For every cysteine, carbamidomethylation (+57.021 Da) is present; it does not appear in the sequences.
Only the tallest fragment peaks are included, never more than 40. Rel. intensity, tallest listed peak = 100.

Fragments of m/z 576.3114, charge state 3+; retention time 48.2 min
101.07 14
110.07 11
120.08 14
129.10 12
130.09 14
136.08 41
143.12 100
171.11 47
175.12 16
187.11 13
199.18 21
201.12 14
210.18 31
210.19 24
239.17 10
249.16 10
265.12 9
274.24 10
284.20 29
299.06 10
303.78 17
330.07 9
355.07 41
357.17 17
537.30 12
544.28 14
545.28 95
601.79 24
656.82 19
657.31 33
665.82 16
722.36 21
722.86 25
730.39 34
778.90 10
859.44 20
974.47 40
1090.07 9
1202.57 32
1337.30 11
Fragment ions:
y1 175.12
y4 545.28
y6 730.39
y7 859.44
y8 974.47
y9++ 544.28
y10 1202.57
y10++ 601.79
y11++ 665.82
y12++ 722.36
y13++ 778.90
b2 171.11
b3 284.20
y11-H2O++ 656.82
y11-NH3++ 657.31
a2 143.12
int(LQD) 357.17
Imm-Q 101.07
y12++ 13C 722.86
Best candidate: GILLQDIDEGKPCLR (0.99)
Mods: only the fixed ones
Chemical formula: C74H127N21O24S
Theoretical neutral mass: 1725.9084 Da
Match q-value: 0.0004
From protein: Testin-like isoform X1 (LOC116295238, A0A6P8HTW3)

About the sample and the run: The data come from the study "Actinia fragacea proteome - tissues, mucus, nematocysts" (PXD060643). Species sampled: Actinia fragacea. Sample conditions: extract: SDT buffer protein extract, trypsin digest. Peptides were produced with trypsin as the protease. Setup: Q Exactive HF, HCD.